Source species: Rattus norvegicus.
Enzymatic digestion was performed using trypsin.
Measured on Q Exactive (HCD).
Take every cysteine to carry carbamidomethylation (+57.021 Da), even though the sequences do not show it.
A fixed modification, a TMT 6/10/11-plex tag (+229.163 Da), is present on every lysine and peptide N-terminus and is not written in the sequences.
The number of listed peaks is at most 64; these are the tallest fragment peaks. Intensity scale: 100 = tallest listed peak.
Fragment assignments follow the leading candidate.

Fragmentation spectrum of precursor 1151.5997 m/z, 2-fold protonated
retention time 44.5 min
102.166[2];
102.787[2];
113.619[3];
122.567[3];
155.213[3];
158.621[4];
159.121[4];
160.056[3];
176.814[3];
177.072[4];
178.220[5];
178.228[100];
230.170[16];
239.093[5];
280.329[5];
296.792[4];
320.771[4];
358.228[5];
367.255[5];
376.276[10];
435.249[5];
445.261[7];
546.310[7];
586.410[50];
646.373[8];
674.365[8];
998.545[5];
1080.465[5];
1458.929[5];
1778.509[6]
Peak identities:
| m/z | ion |
|---|---|
| 376.276 | y1 +K |
| 586.410 | y3 +PL |
| 358.228 | b1 +Q |
| 445.261 | b2 +S |
| 546.310 | b3 +T |
| 674.365 | b4 +Q |
| 998.545 | b8-CH4SO |
| 646.373 | a4 |
| 230.170 | intact tag |
ID: QSTQVM[+15.9949]AASM[+15.9949]SAFDPLK (strong, 90%)
PTMs: oxidation on M6 and oxidation on M10; Chemical formula: C93[13C]8H166N22[15N]2O32S2; Precursor mass error: +4.3 ppm; Cleavages seen: 6 of 16; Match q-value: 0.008; Source protein: RCG52996, isoform CRA_a (Tfg, Q6AYR1); Position in protein: 157-173; Neutral mass: 2301.185 Da